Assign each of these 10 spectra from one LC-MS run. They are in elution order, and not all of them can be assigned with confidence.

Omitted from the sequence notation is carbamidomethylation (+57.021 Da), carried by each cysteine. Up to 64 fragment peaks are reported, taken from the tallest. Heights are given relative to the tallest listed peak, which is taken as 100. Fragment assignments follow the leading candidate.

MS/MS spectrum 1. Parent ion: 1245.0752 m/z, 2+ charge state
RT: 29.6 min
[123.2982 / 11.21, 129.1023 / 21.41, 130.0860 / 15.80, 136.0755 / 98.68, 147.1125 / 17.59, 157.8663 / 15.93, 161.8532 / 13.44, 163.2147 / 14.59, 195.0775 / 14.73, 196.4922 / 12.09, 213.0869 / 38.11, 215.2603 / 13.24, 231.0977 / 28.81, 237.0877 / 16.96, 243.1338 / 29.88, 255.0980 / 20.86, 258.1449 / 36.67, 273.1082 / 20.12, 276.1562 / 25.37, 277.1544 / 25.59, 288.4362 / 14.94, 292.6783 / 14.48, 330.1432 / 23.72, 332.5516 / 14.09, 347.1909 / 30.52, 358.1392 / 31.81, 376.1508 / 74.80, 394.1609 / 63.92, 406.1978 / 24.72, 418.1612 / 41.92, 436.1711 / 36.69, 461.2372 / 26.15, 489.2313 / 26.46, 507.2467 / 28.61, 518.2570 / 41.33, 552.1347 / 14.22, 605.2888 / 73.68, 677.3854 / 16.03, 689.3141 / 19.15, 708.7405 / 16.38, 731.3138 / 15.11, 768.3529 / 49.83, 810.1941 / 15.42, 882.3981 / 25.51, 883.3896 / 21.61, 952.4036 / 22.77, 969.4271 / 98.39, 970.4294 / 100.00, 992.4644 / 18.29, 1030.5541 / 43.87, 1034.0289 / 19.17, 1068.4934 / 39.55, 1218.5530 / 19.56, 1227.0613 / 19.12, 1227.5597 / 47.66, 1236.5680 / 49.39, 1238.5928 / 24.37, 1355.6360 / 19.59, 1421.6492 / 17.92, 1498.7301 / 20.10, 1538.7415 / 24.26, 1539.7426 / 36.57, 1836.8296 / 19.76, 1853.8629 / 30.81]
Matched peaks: 129.1023 [y1-H2O], 130.0860 [y1-NH3], 136.0755 [immonium Y], 147.1125 [y1], 213.0869 [b2-H2O], 231.0977 [b2], 243.1338 [LE internal], 258.1449 [y2-H2O], 276.1562 [y2], 277.1544 [YL internal], 330.1432 [SGNA internal], 347.1909 [y3], 376.1508 [b3-H2O], 394.1609 [b3], 406.1978 [YLE internal], 461.2372 [y4], 489.2313 [b4-H2O], 507.2467 [b4], 518.2570 [y5], 605.2888 [y6], 689.3141 [b6-H2O], 768.3529 [y7], 882.3981 [y8], 952.4036 [y9-NH3], 969.4271 [y9], 970.4294 [y9 13C], 1068.4934 [y10], 1236.5680 [precursor-NH3^2], 1421.6492 [b12], 1539.7426 [y14], 1836.8296 [y17-NH3], 1853.8629 [y17]
Proposed peptide: ETYLEAENGKDK[Carbamyl]VSNYSGNAEK (confidence 0.65) or ETYLEAENGK[Carbamyl]DKVSNYSGNAEK (confidence 0.25)
Same sequence; the site is what is uncertain.

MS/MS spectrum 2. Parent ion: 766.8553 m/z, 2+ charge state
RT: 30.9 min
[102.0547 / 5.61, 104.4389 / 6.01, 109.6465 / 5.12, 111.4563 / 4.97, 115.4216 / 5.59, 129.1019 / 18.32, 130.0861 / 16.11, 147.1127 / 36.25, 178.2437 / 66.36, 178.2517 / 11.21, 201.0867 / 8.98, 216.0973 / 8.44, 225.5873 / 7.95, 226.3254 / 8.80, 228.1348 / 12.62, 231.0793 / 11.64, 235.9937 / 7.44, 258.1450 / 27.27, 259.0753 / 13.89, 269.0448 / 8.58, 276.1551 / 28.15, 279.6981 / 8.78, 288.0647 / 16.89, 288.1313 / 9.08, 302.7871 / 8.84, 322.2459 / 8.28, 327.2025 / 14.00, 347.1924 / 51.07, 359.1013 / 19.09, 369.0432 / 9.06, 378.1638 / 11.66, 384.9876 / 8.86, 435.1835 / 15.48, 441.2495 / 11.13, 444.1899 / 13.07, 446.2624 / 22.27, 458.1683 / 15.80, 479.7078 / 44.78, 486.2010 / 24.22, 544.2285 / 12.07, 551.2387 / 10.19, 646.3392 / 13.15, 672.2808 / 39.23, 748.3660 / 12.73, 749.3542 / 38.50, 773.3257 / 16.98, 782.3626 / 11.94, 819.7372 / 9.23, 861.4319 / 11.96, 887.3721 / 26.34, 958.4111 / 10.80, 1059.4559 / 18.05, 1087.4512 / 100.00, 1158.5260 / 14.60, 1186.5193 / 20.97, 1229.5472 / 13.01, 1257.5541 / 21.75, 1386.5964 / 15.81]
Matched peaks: 102.0547 [immonium E], 129.1019 [y1-H2O], 130.0861 [y1-NH3], 147.1127 [y1], 201.0867 [AE internal], 216.0973 [TN internal], 228.1348 [GAV internal], 231.0793 [a2], 258.1450 [y2-H2O], 259.0753 [b2], 276.1551 [y2], 347.1924 [y3], 446.2624 [y4], 486.2010 [b5], 646.3392 [y6], 672.2808 [b6], 773.3257 [b7], 861.4319 [y8], 887.3721 [b8], 958.4111 [b9], 1059.4559 [a10], 1087.4512 [b10], 1158.5260 [a11], 1186.5193 [b11], 1257.5541 [b12], 1386.5964 [b13]
Proposed peptide: M[Oxidation]E[Dehydrated]GAVWTNAEVAEK (confidence 0.90)
Chemical formula: C66H101N17O23S
Calculated monoisotopic mass: 1531.6977 Da
Precursor error: -1.1 ppm
Stretches of unproven order: M1-E2, G3-V5

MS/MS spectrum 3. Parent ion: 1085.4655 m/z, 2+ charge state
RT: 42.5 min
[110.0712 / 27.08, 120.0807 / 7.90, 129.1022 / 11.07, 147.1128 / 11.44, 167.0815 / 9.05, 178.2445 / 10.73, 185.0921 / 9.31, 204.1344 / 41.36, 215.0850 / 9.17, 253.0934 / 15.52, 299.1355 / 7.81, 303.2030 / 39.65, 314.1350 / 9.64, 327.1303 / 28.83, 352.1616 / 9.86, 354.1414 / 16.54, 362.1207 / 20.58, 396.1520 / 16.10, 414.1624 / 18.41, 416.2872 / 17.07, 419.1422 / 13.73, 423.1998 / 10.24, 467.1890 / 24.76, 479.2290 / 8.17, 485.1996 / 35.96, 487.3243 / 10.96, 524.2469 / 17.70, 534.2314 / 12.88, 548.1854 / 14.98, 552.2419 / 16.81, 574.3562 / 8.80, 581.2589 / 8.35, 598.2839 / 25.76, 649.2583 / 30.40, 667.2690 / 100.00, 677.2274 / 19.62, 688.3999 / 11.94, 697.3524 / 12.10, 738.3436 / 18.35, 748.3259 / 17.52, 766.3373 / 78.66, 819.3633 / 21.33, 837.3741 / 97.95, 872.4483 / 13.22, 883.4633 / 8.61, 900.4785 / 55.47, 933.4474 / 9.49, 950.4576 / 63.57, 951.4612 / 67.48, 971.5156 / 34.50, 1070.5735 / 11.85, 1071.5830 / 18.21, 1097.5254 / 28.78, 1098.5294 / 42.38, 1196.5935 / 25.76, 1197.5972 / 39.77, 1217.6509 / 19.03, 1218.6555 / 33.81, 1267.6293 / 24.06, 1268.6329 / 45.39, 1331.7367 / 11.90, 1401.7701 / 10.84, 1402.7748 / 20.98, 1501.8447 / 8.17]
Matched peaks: 129.1022 [y1-H2O], 147.1128 [y1], 362.1207 [b3], 419.1422 [b4], 479.2290 [y4], 548.1854 [b5], 677.2274 [b6]
Proposed peptide: [Acetyl]-MGMGEEVTSQIDANWGQM[Oxidation]K (confidence 0.40)

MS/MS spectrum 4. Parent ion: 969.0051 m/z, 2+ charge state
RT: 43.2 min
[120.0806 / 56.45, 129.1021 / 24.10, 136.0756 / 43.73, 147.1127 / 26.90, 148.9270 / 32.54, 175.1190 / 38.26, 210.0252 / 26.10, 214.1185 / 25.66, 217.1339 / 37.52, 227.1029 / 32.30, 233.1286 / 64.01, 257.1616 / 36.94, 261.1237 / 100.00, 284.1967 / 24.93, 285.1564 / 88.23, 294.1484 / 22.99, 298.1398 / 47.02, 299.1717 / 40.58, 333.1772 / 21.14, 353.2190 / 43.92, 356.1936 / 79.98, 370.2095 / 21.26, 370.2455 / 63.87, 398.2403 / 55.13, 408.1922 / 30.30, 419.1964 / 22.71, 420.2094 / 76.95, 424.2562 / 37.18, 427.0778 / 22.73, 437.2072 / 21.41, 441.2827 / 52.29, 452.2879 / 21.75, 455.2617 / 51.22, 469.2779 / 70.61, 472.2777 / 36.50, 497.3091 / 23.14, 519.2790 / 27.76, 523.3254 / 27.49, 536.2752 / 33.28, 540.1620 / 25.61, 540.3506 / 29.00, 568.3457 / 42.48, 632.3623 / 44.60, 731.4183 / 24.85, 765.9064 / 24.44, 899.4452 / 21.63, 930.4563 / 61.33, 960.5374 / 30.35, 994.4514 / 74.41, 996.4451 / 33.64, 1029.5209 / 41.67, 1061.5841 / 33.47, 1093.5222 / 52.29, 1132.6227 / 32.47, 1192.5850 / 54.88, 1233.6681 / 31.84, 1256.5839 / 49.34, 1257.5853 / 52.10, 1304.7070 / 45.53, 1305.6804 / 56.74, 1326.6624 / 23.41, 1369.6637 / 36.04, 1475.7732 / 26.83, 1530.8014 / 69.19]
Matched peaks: 129.1021 [y1-H2O], 136.0756 [immonium Y], 147.1127 [y1], 214.1185 [GGV internal], 284.1967 [AVL internal], 285.1564 [AGGV internal], 294.1484 [y2], 299.1717 [b4], 370.2455 [a5], 398.2403 [b5], 419.1964 [y3-H2O], 437.2072 [y3], 441.2827 [a6], 469.2779 [b6], 472.2777 [y4-CH4SO], 536.2752 [y4], 540.3506 [a7], 568.3457 [b7], 930.4563 [y9-CH4SO], 994.4514 [y9], 1029.5209 [y10-CH4SO], 1093.5222 [y10], 1192.5850 [y11-CH4SO], 1256.5839 [y11], 1257.5853 [y11 13C], 1369.6637 [y12], 1475.7732 [y14-CH4SO]
Proposed peptide: LAGGVAVLYVGANSEVE[Methyl]M[Oxidation]K (confidence 0.90)
Chemical formula: C85H141N21O28S
Calculated monoisotopic mass: 1935.9976 Da
Precursor error: -1.0 ppm
Stretches of unproven order: L1-G4, G11-E15

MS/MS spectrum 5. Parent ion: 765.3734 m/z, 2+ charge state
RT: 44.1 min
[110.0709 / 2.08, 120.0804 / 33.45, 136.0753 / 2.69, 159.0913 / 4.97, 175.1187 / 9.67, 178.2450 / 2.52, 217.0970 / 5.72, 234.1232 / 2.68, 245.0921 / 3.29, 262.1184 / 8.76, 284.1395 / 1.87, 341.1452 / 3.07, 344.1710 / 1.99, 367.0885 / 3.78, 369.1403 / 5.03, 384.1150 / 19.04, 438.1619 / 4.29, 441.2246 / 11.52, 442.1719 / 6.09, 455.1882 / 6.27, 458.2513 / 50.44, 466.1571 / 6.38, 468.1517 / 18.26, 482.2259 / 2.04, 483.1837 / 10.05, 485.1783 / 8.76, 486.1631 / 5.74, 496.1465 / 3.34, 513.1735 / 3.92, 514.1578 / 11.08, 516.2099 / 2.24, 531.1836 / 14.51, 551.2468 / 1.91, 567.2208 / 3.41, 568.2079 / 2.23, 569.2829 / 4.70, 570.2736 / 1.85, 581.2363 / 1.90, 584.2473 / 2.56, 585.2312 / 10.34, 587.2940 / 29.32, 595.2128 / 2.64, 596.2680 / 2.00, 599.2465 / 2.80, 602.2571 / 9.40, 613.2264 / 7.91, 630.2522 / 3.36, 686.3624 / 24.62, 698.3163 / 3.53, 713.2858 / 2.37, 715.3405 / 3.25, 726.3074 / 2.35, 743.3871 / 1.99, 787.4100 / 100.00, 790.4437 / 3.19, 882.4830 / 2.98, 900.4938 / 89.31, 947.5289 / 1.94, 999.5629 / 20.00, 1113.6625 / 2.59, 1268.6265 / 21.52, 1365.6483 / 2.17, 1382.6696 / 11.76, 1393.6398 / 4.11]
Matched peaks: 120.0804 [immonium F], 159.0913 [immonium W], 175.1187 [y1], 234.1232 [a2], 245.0921 [b2-NH3], 262.1184 [b2], 284.1395 [PW internal], 344.1710 [y2-NH3], 369.1403 [D[Dehydrated]GDV internal], 384.1150 [ND[Dehydrated]GD internal], 441.2246 [y3-NH3], 458.2513 [y3], 513.1735 [b5-H2O], 514.1578 [b5-NH3], 531.1836 [b5], 569.2829 [y4-H2O], 587.2940 [y4], 602.2571 [a6], 613.2264 [b6-NH3], 630.2522 [b6], 686.3624 [y5], 726.3074 [b7-NH3], 787.4100 [y6], 882.4830 [y7-H2O], 900.4938 [y7], 999.5629 [y8], 1268.6265 [y11], 1365.6483 [y12-NH3], 1382.6696 [y12]
Proposed peptide: FND[Dehydrated]GDVITVEPWR (confidence 0.45) or FNDGD[Dehydrated]VITVEPWR (confidence 0.45)
Same sequence; the site is what is uncertain.

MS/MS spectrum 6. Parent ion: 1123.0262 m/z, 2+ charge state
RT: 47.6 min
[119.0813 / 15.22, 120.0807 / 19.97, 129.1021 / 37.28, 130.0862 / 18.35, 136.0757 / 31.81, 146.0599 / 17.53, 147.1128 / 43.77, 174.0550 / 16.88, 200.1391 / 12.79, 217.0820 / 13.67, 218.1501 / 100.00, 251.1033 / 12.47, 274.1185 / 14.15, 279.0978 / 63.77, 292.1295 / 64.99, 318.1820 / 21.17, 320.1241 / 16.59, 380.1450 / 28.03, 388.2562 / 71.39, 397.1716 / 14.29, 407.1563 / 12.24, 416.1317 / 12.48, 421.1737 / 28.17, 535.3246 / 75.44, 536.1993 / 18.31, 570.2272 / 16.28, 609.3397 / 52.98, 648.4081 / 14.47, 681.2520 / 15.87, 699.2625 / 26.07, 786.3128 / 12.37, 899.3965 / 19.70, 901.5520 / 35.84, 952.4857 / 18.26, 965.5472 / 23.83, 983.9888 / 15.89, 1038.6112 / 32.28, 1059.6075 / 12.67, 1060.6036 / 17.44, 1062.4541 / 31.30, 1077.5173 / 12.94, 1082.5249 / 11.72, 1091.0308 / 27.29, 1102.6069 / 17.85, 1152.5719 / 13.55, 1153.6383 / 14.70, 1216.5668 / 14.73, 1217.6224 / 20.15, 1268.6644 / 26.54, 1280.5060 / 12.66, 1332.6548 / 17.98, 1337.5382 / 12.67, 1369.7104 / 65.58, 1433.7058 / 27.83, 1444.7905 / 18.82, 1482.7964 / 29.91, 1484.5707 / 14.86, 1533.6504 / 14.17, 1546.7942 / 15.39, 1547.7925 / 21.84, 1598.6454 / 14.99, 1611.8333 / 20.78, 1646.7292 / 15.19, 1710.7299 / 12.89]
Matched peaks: 120.0807 [immonium F], 129.1021 [y1-H2O], 130.0862 [y1-NH3], 136.0757 [immonium Y], 147.1128 [y1], 200.1391 [y2-H2O], 217.0820 [DT internal], 218.1501 [y2], 251.1033 [a2], 274.1185 [TW[Trp->Kynurenin]-H2O internal], 279.0978 [b2], 292.1295 [TW[Trp->Kynurenin] internal], 318.1820 [IFG internal], 320.1241 [W[Trp->Kynurenin]E internal], 380.1450 [b3], 388.2562 [y4], 407.1563 [DTW[Trp->Kynurenin] internal], 421.1737 [TW[Trp->Kynurenin]E internal], 535.3246 [y5], 536.1993 [DTW[Trp->Kynurenin]E internal], 648.4081 [y6], 681.2520 [b5-H2O], 699.2625 [b5], 901.5520 [y9-CH4SO], 965.5472 [y9], 983.9888 [y17^2], 1038.6112 [y10-CH4SO], 1091.0308 [precursor-CH4SO^2], 1102.6069 [y10], 1153.6383 [y11-CH4SO], 1268.6644 [y12-CH4SO], 1280.5060 [b10], 1332.6548 [y12], 1337.5382 [b11], 1369.7104 [y13-CH4SO], 1433.7058 [y13], 1482.7964 [y14-CH4SO], 1484.5707 [b12], 1533.6504 [b13-CH4SO], 1546.7942 [y14], 1547.7925 [y14 13C], 1611.8333 [y15-CH4SO], 1646.7292 [b14-CH4SO], 1710.7299 [b14]
Proposed peptide: YDTW[Trp->Kynurenin]ELTDDHGM[Oxidation]LIFGIAK (confidence 0.90)
Chemical formula: C101H149N23O33S
Calculated monoisotopic mass: 2244.0409 Da
Precursor error: -1.4 ppm
Stretches of unproven order: Y1-D2, W4-E5, G16-I17

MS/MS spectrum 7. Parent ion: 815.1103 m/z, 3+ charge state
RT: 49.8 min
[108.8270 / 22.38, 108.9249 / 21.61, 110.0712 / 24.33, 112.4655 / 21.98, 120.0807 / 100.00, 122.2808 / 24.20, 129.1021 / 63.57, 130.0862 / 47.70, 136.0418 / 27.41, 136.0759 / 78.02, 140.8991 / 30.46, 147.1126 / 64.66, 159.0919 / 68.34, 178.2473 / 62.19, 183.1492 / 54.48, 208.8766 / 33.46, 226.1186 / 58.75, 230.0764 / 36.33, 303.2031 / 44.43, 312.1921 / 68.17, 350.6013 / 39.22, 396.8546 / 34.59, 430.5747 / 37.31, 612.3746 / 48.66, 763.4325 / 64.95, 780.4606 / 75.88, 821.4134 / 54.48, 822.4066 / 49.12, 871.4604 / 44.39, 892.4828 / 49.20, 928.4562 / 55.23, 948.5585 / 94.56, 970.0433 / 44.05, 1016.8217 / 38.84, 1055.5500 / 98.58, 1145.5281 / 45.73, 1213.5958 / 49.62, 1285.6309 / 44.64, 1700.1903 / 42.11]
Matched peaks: 129.1021 [y1-H2O], 130.0862 [y1-NH3], 136.0759 [immonium Y], 147.1126 [y1], 226.1186 [b2-H2O], 303.2031 [y3], 312.1921 [PIT internal], 612.3746 [b6], 763.4325 [y7], 780.4606 [b8], 892.4828 [y8], 948.5585 [b10], 1055.5500 [y9], 1285.6309 [y11]
Proposed peptide: DKVVIGPAPAPITEYELM[Dioxidation]IAGVK (confidence 0.40)

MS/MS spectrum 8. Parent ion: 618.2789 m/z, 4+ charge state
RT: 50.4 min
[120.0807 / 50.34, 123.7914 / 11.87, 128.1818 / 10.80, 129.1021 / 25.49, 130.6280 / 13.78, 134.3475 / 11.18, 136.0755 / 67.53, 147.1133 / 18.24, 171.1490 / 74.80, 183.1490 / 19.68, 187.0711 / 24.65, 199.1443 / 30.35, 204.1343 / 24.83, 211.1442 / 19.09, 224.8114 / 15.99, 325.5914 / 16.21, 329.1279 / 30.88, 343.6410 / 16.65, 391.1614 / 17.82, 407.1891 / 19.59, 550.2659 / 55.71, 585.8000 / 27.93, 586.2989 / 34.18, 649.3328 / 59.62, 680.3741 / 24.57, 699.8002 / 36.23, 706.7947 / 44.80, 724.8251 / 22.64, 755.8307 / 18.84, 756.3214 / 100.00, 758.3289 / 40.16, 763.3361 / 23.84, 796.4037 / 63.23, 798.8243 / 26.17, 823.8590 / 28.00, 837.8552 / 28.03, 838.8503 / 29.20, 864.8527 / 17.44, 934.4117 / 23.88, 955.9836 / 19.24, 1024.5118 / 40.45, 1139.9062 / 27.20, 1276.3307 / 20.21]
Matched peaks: 120.0807 [immonium F], 129.1021 [y1-H2O], 136.0755 [immonium Y], 147.1133 [y1], 171.1490 [a2], 187.0711 [DA internal], 199.1443 [b2], 204.1343 [y2], 550.2659 [y5], 649.3328 [y6], 706.7947 [y12^2], 763.3361 [y13^2], 796.4037 [y7], 934.4117 [y16^2]
Proposed peptide: VVDAAM[Oxidation]DNLISVDNYFVCSVGK + a calcium ion in place of two protons (+37.947 Da) (site open) (confidence 0.40)

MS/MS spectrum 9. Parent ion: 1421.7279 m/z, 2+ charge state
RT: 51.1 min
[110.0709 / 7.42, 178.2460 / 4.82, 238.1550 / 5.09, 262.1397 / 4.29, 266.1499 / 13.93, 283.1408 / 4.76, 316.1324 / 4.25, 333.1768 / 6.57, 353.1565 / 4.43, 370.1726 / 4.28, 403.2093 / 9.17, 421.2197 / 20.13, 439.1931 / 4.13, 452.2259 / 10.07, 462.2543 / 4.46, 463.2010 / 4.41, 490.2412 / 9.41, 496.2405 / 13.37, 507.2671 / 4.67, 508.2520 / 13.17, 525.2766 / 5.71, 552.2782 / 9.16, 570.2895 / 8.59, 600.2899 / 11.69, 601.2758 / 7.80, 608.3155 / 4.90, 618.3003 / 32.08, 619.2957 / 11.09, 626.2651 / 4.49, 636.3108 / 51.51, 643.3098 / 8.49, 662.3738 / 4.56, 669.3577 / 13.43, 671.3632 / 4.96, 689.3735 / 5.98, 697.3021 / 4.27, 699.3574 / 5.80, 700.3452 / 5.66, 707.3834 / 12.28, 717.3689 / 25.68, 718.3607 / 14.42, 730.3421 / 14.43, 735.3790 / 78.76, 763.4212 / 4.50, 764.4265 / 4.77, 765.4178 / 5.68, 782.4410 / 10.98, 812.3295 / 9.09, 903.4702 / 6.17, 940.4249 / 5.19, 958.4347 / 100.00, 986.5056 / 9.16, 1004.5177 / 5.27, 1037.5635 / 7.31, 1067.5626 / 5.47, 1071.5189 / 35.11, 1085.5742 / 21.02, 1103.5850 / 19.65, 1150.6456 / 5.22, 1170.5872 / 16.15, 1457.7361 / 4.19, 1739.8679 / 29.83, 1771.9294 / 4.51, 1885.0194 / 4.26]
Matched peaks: 110.0709 [immonium H], 262.1397 [y2], 266.1499 [b2-H2O], 283.1408 [PAN internal], 316.1324 [PMS internal], 333.1768 [y3], 353.1565 [HSQ internal], 370.1726 [PANS internal], 403.2093 [b3-H2O], 421.2197 [b3], 452.2259 [HSQV internal], 463.2010 [PMSF internal], 490.2412 [b4-H2O], 496.2405 [y4], 508.2520 [b4], 570.2895 [PANSSI internal], 608.3155 [a5], 618.3003 [b5-H2O], 626.2651 [PMSFY internal], 636.3108 [b5], 643.3098 [y5], 697.3021 [PMSFYA internal], 707.3834 [a6], 717.3689 [b6-H2O], 730.3421 [y6], 735.3790 [b6], 903.4702 [b8], 940.4249 [y8-H2O], 958.4347 [y8], 986.5056 [b9-H2O], 1004.5177 [b9], 1071.5189 [y9], 1085.5742 [b10-H2O], 1103.5850 [b10], 1170.5872 [y10], 1457.7361 [y13], 1739.8679 [y16], 1771.9294 [b17], 1885.0194 [b18]
Proposed peptide: [Acetyl]-QLHSQVPATVPANSSIVLPMSFYADK (confidence 0.90)
Chemical formula: C128H200N32O39S
Calculated monoisotopic mass: 2841.4371 Da
Precursor error: +1.5 ppm
Stretches of unproven order: Q1-H3, P7-A8, P11-N13, S14-I16, P19-M20, D25-K26

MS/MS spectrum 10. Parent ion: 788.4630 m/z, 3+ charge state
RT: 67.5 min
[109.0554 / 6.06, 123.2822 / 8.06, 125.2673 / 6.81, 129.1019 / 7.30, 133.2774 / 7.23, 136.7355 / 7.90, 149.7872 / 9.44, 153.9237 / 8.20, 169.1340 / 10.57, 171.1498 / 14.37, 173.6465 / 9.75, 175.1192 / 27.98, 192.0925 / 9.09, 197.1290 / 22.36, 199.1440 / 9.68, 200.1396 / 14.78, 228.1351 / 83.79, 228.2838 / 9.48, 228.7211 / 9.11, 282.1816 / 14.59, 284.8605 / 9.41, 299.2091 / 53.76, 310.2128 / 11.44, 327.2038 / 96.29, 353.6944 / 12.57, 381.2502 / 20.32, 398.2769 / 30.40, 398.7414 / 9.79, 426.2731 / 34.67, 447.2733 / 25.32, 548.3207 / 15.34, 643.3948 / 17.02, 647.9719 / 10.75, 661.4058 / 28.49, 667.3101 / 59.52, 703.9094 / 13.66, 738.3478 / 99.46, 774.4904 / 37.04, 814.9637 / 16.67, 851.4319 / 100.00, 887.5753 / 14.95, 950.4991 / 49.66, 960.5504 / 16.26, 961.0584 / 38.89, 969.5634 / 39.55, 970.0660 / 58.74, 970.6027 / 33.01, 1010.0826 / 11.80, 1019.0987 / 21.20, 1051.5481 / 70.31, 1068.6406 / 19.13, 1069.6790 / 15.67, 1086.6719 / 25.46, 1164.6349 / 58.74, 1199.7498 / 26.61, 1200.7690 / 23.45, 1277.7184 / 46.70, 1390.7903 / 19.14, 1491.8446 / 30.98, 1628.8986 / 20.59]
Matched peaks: 169.1340 [VP-CO internal], 171.1498 [VV-CO internal], 175.1192 [y1], 197.1290 [VP internal], 199.1440 [VV internal], 200.1396 [a3], 228.1351 [b3], 299.2091 [a4], 310.2128 [PVI internal], 327.2038 [b4], 398.2769 [a5], 426.2731 [b5], 447.2733 [PVIH internal], 548.3207 [PVIHT internal], 661.4058 [PVIHTL internal], 667.3101 [y5], 738.3478 [y6], 814.9637 [y14^2], 851.4319 [y7], 950.4991 [y8], 960.5504 [y17-H2O^2], 961.0584 [y17-NH3^2], 969.5634 [y17^2], 970.0660 [y17^2 13C], 1010.0826 [y18-H2O^2], 1019.0987 [y18^2], 1051.5481 [y9], 1068.6406 [y19^2], 1086.6719 [b11], 1164.6349 [y10], 1199.7498 [b12], 1277.7184 [y11], 1390.7903 [y12], 1491.8446 [y13], 1628.8986 [y14]
Proposed peptide: GGIVVPVIHTLLLTVLAM[Dioxidation]SIER (confidence 0.85)
Chemical formula: C107H187N27O30S
Calculated monoisotopic mass: 2362.3658 Da
Precursor error: +0.6 ppm
Stretches of unproven order: G1-I3, P6-I8, M18-E21

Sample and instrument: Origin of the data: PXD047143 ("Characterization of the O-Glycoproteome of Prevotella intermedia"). Sample organism: Prevotella intermedia ATCC 25611 = DSM 20706. Sample details: strain: ATCC 25611. Proteins were cut into peptides with trypsin. The instrument was Orbitrap Fusion Lumos.